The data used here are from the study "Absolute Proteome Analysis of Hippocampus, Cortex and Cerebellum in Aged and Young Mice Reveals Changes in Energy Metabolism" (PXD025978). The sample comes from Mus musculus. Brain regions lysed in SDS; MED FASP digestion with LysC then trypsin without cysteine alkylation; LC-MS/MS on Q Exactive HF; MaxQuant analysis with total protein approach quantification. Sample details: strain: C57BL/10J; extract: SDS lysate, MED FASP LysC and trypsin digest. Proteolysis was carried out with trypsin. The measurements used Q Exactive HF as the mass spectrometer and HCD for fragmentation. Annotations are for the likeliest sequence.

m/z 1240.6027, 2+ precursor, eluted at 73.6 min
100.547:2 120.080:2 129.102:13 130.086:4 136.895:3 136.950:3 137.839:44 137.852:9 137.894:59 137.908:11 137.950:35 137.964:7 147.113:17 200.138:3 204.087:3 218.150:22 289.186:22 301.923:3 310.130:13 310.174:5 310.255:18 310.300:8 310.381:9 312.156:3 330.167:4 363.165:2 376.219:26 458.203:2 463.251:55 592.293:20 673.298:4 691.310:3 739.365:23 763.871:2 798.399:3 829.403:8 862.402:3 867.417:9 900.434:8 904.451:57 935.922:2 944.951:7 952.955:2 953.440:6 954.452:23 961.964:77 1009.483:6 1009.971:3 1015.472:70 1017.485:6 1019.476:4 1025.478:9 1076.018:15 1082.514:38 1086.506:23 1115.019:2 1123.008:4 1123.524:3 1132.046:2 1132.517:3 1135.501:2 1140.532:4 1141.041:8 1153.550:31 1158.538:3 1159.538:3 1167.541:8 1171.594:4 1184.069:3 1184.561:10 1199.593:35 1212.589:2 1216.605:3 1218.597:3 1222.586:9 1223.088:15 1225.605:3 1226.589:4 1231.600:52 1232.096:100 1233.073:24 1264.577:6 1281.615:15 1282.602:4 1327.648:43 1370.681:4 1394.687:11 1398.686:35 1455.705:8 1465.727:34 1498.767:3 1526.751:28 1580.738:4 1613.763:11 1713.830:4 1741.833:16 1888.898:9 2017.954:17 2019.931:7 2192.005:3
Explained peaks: 147.113 -> y1; 218.150 -> y2; 289.186 -> y3; 376.219 -> y4; 463.251 -> y5; 592.293 -> y6; 739.365 -> y7; 867.417 -> y8; 954.452 -> y9; 1025.478 -> y10; 1082.514 -> y11; 1153.550 -> y12; 1281.615 -> y13; 1394.687 -> y14; 1465.727 -> y15; 1580.738 -> y16; 904.451 -> y18 2+; 961.964 -> y19 2+; 1019.476 -> y20 2+; 1076.018 -> y21 2+; 1140.532 -> y22 2+; 1184.069 -> y23 2+; 330.167 -> b3; 673.298 -> b6; 829.403 -> b7; 900.434 -> b8; 1015.472 -> b9; 1086.506 -> b10; 1199.593 -> b11; 1327.648 -> b12; 1398.686 -> b13; 1455.705 -> b14; 1526.751 -> b15; 763.871 -> b15 2+; 1613.763 -> b16; 1741.833 -> b17; 1888.898 -> b18; 944.951 -> b18 2+; 2017.954 -> b19; 1009.483 -> b19 2+; 2192.005 -> b21; 1167.541 -> b23 2+; 129.102 -> y1-H2O; 130.086 -> y1-NH3; 200.138 -> y2-H2O; 1264.577 -> y13-NH3; 952.955 -> y19-H2O 2+; 953.440 -> y19-NH3 2+; 2019.931 -> y20-H2O; 312.156 -> b3-H2O; 1123.008 -> b22-H2O 2+; 1123.524 -> b22-NH3 2+; 1158.538 -> b23-H2O 2+; 1171.594 -> a11; 1370.681 -> a13; 1713.830 -> a17; 1231.600 -> precursor-H2O 2+; 1232.096 -> precursor-NH3 2+; 363.165 -> SQF internal; 458.203 -> DDRA internal; 120.080 -> immonium F; 1141.041 -> y22 2+ 13C
Possible identities:
- LSELDDRADALQAGASQFESSAAK (confidence 0.99)
Modifications: none
Calculated mass: 2479.1827 Da
Error: +3.3 ppm
Backbone bonds with an ion: 23 of 23
Protein: Vesicle-associated membrane protein 1 (Vamp1, Q62442)
Residues: 62-85
Protein's organism: Mus musculus
Precursor neutral mass: 2479.191 Da
Stretches of unproven order: none